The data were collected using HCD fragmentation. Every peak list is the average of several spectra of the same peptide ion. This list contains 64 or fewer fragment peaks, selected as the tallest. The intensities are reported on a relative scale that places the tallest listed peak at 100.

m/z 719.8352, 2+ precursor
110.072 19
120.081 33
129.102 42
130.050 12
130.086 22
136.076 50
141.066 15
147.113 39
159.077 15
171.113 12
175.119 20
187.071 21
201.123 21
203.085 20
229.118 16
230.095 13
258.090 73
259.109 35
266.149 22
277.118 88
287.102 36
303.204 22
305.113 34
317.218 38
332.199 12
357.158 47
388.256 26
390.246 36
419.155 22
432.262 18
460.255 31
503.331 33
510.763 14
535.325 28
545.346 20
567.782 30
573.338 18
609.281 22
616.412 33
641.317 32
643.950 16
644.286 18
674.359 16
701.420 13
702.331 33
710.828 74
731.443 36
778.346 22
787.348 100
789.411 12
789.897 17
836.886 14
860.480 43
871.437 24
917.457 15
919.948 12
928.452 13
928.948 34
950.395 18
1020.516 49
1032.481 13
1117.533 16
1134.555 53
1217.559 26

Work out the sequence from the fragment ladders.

Precursor: m/z 719.8352; charge: 2+; neutral mass: 1437.656 Da.

y series from the C-terminal end, starting value H2O + H+ (19.018):
y1 147.113: +128.095 = K
y3 390.246: +243.133 = a mass that would fit D + K, or R + S
y4 503.331: +113.085 = L/I
y5 616.412: +113.081 = L/I
y6 731.443: +115.031 = D
y7 860.480: +129.037 = E
y(n) 1020.516: +160.036 = a mass that would fit C + G
y(n) 1134.555: +114.039 = N
Spacing between the final y ion and MH+: 304.11 = an unresolved gap

In the b series, reading runs from the N-terminus and begins at a proton (1.007):
b(n) 305.113: +304.106 = an unresolved gap
b(n) 419.155: +114.042 = N

Partial sequence: [gap 304.106]N[gap 160.036]EDLL[gap 243.133]K. Read L as L or I.

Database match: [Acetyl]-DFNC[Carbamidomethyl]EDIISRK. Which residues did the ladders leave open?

- [Acetyl]-DF: calculated 304.106, observed 304.106
- C[Carbamidomethyl]: calculated 160.031, observed 160.036
- SR: calculated 243.133, observed 243.133
Whole peptide: calculated 1437.656 Da, measured 1437.656.

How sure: firm
Matched peaks: y1 at 147.113, y3 at 390.246, y4 at 503.331, y5 at 616.412, y6 at 731.443, y7 at 860.480, y8 at 1020.516, y8++ at 510.763, y9 at 1134.555, y9++ at 567.782, y10++ at 641.317, b2 at 305.113, b3 at 419.155, y1-H2O at 129.102, y1-NH3 at 130.086, y9-NH3 at 1117.533, b2-H2O at 287.102, a1 at 130.050, a2 at 277.118, precursor-H2O++ at 710.828, internal IS at 201.123, internal DI at 229.118, immonium F at 120.081